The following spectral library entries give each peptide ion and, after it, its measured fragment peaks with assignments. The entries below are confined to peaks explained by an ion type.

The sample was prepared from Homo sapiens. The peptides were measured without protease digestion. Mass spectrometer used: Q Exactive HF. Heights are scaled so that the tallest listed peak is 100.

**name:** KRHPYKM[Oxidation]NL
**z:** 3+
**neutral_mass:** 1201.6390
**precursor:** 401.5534
Mass,Intensity,annotation
84.081,81,K-NH3 immonium
86.097,100,L/I immonium
110.071,26,H immonium
132.102,24,y1
211.634,23,b3++
268.176,25,b2-NH3
285.203,19,b2
394.265,17,a3
405.235,12,b3-NH3
422.262,26,b3
682.377,9,b5
//
Match probability: 0.99

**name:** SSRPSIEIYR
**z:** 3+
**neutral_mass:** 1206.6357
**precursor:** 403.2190
Mass,Intensity,annotation
84.045,19,E-H2O immonium
86.097,100,L/I immonium
102.055,23,E immonium
112.087,5,R-NH3 immonium
136.076,31,Y immonium
175.119,37,y1
321.154,14,y2-NH3
331.172,13,b3
338.182,23,y2
451.265,28,y3
497.245,12,b5-H2O
515.255,38,b5
560.810,6,y9++
562.299,13,y4-H2O
580.308,32,y4
600.345,17,a6
628.341,14,b6
757.381,8,b7
//
Match probability: 0.99

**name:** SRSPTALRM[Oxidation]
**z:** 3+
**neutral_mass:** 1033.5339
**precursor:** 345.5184
Mass,Intensity,annotation
86.097,48,L/I immonium
227.113,31,b2-NH3
244.140,35,b2
258.156,17,y2-CH4SO
303.177,27,a3
313.162,7,b3-H2O
322.153,24,y2
331.172,100,b3
371.239,37,y3-CH4SO
435.238,40,y3
442.276,67,y4-CH4SO
506.275,47,y4
511.261,24,b5-H2O
529.272,11,b5
543.324,8,y5-CH4SO
//
Match probability: 0.99

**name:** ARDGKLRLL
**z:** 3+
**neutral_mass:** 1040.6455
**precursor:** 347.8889
Mass,Intensity,annotation
84.081,94,K-NH3 immonium
86.097,98,L/I immonium
132.102,14,y1
211.118,28,b2-NH3
228.144,14,b2
343.171,66,b3
350.246,14,y6++
372.198,11,a4
390.726,7,b7-NH3++
399.243,16,b7++
400.193,27,b4
401.286,48,y3
514.370,100,y4
528.289,15,b5
//
Match probability: 0.99

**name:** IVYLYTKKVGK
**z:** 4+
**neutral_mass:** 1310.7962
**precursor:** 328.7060
Mass,Intensity,annotation
129.102,58,y1-H2O
130.086,12,y1-NH3
136.076,100,Y immonium
147.113,8,y1
185.165,10,a2
204.134,7,y2
213.159,6,b2
303.202,7,y3
412.257,7,y7++
431.296,6,y4
559.395,4,y5
660.442,11,y6
823.506,7,y7
//
Match probability: 0.99